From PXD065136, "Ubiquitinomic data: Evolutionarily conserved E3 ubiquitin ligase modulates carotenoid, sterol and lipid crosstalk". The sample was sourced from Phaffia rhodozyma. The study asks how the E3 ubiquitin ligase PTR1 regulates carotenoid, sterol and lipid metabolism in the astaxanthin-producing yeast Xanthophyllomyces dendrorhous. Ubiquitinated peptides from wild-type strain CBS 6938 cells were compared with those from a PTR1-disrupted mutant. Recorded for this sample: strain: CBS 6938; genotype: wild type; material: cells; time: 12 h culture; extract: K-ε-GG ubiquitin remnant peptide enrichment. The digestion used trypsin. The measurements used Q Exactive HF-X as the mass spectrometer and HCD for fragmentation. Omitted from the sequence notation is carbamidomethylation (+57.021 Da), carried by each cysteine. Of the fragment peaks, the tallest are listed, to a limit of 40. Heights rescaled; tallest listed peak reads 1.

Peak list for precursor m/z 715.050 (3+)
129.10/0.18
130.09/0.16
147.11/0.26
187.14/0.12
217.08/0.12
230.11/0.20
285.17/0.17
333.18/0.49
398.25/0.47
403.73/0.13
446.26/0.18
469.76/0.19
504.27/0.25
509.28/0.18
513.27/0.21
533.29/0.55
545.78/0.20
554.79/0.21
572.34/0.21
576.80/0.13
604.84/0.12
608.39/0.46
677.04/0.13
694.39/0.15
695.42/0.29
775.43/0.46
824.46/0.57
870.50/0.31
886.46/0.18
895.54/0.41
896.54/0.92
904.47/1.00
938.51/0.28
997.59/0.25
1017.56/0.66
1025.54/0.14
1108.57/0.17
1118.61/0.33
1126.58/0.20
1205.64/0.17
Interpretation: QRIPLSENSTIEK(gg)SLGEK
Confidence: 98%
Elemental formula: C90H155N27O33
Calculated mass: 2142.1281 Da
Explained intensity: 73%
Protein match: 60s ribosomal protein l7 (A0A0F7SQN3)
Residues: 166-183
Neutral mass: 2142.128 Da
Order not shown by the fragments: Q1-R2, P4-L5, G16-E17
Marked peaks: y1-H2O 129.10; y1-NH3 130.09; y1 147.11; int SE 217.08; b2 285.17; y3 333.18; b3 398.25; b7-H2O++ 403.73; y4 446.26; b8++ 469.76; b9-H2O++ 504.27; y8++ 509.28; b9++ 513.27; y5 533.29; b10-H2O++ 554.79; b5 608.39; b6 695.42; y6 775.43; b7 824.46; y7-H2O 886.46; y7 904.47; b8 938.51; y8 1017.56; b9 1025.54; b10-H2O 1108.57; y9 1118.61; b10 1126.58; y10 1205.64